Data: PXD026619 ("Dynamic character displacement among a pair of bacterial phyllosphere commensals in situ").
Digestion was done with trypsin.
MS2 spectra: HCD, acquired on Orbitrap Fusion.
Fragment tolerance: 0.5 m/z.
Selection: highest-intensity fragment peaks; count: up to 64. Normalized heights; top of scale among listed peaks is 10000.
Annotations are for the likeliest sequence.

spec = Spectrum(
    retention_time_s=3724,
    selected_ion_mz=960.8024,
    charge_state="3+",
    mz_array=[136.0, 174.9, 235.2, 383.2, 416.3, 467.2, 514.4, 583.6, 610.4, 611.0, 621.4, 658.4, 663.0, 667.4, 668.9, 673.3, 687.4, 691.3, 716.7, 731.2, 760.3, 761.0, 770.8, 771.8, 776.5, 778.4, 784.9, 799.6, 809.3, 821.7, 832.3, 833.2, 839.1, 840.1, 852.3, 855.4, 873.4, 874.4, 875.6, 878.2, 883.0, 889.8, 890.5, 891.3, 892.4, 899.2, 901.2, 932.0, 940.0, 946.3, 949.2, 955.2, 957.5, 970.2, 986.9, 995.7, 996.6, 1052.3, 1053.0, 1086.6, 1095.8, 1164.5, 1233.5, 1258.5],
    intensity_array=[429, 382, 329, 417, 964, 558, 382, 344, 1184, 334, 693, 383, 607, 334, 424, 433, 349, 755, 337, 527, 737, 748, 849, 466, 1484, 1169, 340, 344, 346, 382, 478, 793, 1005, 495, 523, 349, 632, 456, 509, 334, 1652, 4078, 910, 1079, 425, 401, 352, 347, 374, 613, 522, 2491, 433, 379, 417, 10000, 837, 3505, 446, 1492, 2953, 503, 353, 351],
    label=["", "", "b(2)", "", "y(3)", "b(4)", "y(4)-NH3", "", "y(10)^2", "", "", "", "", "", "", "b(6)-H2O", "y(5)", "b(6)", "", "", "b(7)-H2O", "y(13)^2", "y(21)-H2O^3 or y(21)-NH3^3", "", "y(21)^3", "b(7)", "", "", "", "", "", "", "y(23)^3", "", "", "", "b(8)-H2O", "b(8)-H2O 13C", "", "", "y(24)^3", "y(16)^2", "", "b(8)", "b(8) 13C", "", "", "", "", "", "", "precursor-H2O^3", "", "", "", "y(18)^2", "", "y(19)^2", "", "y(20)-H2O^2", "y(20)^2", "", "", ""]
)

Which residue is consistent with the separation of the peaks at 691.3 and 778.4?
The observed gap, 87.1, agrees with the residue mass of serine (S), 87.0.

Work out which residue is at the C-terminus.
R, that is, arginine.

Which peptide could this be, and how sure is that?
AYMTSHSIPDGSIATEAFGEQRDKLR
Confidence in the match: 0.99

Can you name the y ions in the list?
y3, y5, y10, y13, y16, y18, y19, y20, y21, y23 and y24.